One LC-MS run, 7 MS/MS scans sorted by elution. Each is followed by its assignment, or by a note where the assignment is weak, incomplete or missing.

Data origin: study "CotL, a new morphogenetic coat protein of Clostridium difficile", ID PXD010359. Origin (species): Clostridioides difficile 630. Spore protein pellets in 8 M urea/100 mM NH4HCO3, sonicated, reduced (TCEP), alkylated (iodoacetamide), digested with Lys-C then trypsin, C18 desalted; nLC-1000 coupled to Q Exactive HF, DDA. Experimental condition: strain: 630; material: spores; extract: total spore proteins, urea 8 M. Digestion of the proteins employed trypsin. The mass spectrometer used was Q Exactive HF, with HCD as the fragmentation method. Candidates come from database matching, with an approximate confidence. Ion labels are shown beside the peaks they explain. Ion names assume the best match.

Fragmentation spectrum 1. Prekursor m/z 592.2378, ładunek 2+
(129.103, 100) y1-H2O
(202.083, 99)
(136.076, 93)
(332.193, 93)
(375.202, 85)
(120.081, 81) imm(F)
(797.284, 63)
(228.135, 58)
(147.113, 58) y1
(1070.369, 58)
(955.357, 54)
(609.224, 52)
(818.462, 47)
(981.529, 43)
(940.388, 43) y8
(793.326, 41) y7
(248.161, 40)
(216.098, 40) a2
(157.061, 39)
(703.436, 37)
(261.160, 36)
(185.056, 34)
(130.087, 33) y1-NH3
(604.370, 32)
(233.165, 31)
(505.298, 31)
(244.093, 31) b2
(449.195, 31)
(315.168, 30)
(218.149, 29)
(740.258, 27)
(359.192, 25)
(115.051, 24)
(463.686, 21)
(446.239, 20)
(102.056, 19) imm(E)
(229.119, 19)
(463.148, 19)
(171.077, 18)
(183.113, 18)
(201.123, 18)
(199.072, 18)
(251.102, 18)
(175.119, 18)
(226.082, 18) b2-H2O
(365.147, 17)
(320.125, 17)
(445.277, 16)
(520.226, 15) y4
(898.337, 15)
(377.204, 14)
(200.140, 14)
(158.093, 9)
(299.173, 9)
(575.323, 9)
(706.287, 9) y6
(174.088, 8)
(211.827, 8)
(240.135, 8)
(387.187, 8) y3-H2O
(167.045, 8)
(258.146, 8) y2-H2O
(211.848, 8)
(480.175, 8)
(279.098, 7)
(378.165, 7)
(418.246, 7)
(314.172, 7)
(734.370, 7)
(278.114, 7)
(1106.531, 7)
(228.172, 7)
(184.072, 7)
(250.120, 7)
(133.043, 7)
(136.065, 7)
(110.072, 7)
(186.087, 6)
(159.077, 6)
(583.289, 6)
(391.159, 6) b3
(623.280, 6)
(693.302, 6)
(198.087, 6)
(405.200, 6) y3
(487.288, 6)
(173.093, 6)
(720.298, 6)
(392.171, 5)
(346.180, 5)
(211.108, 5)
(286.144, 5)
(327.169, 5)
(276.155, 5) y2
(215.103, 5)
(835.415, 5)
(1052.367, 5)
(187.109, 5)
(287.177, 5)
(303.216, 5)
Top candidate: NEFSDADEEK
How sure: 0.90
Matched intensity: 23%
Bonds covered: 7 of 9
Protein: ATPase (CD630_03220, Q18D65)
Residues: 205-214
Precursor neutral mass: 1182.461 Da
Order not shown by the fragments: N1-E2, D5-A6

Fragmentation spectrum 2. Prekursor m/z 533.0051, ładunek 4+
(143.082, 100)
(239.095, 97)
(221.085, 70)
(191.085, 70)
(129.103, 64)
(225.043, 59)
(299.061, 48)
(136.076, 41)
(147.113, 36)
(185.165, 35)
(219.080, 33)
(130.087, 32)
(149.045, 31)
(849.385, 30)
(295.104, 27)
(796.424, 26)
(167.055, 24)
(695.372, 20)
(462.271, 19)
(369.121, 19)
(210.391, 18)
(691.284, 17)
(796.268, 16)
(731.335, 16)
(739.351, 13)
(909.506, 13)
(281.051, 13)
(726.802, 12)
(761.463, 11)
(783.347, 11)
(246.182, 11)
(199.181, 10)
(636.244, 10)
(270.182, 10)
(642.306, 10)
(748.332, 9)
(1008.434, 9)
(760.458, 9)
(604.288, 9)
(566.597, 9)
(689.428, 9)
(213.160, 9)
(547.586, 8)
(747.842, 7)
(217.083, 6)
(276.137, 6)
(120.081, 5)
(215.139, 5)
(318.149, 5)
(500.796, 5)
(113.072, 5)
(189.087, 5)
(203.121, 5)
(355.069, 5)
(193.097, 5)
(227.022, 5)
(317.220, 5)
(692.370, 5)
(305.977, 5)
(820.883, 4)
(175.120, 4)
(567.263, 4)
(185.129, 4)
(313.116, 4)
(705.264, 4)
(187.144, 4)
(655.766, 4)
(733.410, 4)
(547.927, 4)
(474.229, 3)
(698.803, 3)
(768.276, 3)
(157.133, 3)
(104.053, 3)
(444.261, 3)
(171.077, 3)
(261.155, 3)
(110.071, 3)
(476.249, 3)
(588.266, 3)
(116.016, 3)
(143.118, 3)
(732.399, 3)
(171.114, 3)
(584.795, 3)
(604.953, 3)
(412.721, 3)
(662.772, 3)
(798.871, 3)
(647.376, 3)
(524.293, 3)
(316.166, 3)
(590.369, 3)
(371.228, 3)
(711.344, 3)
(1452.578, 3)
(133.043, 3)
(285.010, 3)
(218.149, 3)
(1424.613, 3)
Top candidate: unknown
Precursor neutral mass: 2127.991 Da

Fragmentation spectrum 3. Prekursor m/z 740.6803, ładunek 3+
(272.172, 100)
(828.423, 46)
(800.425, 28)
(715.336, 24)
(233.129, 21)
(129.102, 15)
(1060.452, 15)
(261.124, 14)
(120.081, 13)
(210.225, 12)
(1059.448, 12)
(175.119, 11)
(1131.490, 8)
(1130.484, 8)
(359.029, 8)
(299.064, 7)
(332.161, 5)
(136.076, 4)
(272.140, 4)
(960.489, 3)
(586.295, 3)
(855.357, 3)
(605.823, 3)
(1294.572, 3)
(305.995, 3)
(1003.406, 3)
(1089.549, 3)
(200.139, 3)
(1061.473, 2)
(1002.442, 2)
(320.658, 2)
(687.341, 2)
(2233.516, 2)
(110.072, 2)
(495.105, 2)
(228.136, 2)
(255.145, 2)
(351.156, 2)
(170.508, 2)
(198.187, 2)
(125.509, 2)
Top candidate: unassigned
Precursor neutral mass: 2219.019 Da

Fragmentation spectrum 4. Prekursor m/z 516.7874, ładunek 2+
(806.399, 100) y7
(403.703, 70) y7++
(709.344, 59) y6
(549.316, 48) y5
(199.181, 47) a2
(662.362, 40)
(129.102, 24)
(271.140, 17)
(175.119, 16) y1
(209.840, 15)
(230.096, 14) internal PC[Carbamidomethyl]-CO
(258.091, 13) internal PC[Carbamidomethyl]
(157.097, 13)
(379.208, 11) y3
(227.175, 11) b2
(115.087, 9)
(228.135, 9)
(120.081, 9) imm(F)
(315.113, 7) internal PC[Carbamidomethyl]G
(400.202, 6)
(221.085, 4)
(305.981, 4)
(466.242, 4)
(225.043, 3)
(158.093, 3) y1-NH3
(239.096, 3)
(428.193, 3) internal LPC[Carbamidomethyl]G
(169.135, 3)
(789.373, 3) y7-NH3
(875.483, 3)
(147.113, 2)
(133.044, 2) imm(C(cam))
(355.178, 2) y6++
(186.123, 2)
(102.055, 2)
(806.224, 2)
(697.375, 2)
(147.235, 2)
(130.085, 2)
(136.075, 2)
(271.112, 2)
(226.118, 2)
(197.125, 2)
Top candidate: ILPC[Carbamidomethyl]GIFGR
How sure: 0.85
Matched intensity: 70%
Bonds covered: 5 of 8
Protein: S-adenosylmethionine-dependent methyltransferase domain-containing protein (CD630_35810, Q181I3)
Residues: 278-286
Precursor neutral mass: 1031.560 Da
Order not shown by the fragments: G5-I6, F7-G8

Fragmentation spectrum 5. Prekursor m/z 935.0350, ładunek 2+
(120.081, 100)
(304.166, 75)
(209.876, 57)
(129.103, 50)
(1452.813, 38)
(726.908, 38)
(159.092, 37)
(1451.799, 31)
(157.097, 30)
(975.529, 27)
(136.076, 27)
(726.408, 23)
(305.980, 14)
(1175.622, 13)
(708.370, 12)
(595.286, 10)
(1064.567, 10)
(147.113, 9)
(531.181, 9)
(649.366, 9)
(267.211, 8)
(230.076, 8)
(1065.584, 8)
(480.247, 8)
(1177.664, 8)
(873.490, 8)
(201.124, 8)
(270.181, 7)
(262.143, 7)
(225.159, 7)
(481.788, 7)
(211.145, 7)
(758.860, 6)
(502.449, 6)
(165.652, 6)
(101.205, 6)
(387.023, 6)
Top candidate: none found
Precursor neutral mass: 1868.055 Da

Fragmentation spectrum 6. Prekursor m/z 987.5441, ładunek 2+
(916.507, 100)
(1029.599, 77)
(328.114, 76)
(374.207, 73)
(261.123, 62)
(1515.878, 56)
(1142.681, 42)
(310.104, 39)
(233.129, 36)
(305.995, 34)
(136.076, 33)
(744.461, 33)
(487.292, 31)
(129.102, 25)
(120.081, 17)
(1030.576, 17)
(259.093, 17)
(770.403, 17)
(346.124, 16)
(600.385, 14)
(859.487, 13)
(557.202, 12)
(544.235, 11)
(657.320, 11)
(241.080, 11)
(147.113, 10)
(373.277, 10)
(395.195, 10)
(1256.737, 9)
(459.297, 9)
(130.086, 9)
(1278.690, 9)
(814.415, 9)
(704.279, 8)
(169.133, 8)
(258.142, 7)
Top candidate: none found
Precursor neutral mass: 1973.074 Da

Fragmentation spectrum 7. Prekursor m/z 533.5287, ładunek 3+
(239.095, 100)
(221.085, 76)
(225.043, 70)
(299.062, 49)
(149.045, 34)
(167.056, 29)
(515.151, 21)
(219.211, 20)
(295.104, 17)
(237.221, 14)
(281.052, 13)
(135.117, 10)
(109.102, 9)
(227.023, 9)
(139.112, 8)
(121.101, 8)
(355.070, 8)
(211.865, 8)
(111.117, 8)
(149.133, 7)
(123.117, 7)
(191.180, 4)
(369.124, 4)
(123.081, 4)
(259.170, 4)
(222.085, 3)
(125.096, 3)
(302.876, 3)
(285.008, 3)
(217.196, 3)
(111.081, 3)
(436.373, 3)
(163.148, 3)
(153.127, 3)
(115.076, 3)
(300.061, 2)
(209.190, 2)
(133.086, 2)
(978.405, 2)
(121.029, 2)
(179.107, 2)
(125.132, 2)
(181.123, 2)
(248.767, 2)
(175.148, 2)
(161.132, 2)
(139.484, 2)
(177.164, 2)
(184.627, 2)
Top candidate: not identified
Precursor neutral mass: 1597.564 Da